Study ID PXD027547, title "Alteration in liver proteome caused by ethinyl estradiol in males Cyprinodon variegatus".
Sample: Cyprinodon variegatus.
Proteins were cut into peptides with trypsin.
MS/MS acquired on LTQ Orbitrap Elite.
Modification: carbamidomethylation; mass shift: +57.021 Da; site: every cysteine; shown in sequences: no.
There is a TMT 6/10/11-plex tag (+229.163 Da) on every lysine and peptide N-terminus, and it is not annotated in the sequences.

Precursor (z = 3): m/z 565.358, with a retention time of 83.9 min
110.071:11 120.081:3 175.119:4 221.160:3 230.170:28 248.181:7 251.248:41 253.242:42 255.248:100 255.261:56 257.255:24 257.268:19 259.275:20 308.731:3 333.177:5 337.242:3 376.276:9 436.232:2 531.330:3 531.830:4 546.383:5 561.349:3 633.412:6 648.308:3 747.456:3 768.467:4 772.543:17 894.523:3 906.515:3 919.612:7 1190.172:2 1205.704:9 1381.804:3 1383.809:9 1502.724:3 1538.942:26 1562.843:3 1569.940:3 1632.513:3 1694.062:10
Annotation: immonium F 120.081; cleaved tag 230.170; y1 376.276; b6^2+ 531.330; y3 546.383; y4 633.412; y5 747.456; y6 894.523; b8 1205.704; precursor 1694.062
Top candidate: GKGVFNSGLK
Posterior probability: 0.90
Mods: only the fixed ones
Molecular formula: C69[13C]12H135N16[15N]3O19
Calculated monoisotopic mass: 1693.0495 Da
Share of listed intensity explained: 16%
Backbone bonds with an ion: 6 of 9
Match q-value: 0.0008
Protein's organism: Cyprinodon variegatus